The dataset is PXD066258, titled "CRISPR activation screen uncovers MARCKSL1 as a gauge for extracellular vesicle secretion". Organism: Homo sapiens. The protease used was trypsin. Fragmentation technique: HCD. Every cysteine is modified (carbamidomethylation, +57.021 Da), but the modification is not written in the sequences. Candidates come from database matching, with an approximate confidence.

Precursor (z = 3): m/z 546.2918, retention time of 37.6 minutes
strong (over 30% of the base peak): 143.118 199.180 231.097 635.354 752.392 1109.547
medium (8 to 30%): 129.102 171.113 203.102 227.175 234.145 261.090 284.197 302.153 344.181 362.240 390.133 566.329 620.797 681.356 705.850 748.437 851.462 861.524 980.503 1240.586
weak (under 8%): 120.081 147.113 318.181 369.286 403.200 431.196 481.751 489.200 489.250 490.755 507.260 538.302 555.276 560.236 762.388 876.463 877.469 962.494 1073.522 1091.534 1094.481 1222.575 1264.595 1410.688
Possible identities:
#1 IIGIMEEVADGFKSK - 99%
Modified residues: none; Error: -0.4 ppm; Bond coverage: 13 of 14; Protein match: DNA mismatch repair protein Msh6 (MSH6, P52701); Species: Homo sapiens; Measured neutral mass: 1635.854 Da
Assigned peaks: 120.081 [F immonium] | 129.102 [y1-18] | 143.118 [internal IG-28] | 147.113 [y1] | 171.113 [internal IG] | 199.180 [a2] | 227.175 [b2] | 234.145 [y2] | 261.090 [internal ME] | 284.197 [b3] | 302.153 [internal GIM] | 362.240 [y3] | 390.133 [internal MEE] | 431.196 [internal GIME] | 481.751 [y9-18^2] | 489.200 [internal MEEV] | 490.755 [y9^2] | 555.276 [y10^2] | 566.329 [y5] | 620.797 [y11^2] | 681.356 [y6] | 705.850 [y13^2] | 752.392 [y7] | 762.388 [y14^2] | 851.462 [y8] | 962.494 [y9-18] | 980.503 [y9] | 1091.534 [y10-18] | 1109.547 [y10] | 1222.575 [y11-18] | 1240.586 [y11] | 1410.688 [y13]